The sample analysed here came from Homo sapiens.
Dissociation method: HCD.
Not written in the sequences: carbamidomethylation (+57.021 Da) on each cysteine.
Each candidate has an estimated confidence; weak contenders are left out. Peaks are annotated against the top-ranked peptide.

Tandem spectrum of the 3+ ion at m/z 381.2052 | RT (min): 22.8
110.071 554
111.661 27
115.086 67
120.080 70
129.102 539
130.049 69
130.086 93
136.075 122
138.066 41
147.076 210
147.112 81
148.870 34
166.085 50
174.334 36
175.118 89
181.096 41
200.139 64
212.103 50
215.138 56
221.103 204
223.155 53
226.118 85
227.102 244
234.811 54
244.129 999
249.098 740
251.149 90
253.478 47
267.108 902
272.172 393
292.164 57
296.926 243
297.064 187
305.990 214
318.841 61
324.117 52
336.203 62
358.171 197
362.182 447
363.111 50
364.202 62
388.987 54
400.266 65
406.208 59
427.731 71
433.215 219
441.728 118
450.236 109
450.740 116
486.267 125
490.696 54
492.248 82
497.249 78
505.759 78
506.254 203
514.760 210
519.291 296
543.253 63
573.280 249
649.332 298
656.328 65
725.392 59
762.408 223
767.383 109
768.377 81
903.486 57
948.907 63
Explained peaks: [(147.076, "y(1)"), (244.129, "y(2)"), (358.171, "y(3)"), (486.267, "y(4)"), (649.332, "y(5)"), (762.408, "y(6)"), (450.236, "y(7) 2+"), (514.760, "y(8) 2+"), (656.328, "b(5)"), (130.049, "y(1)-NH3"), (226.118, "y(2)-H2O"), (227.102, "y(2)-NH3"), (441.728, "y(7)-NH3 2+"), (505.759, "y(8)-H2O 2+"), (506.254, "y(8)-NH3 2+"), (362.182, "b(3)-H2O"), (215.138, "a(2)"), (406.208, "internal-YKN"), (519.291, "internal-LYKN"), (543.253, "internal-EHLY"), (110.071, "immonium H"), (136.075, "immonium Y"), (450.740, "y(7) 2+ 13C")]
Leading candidate: IEHLYKNPQ (confidence 0.99)
Formula: C52H80N14O15
Calculated mass: 1140.5928 Da
Cleavages seen: 8 of 8
From protein: GDP-mannose 4,6 dehydratase (GMDS, O60547)
Species: Homo sapiens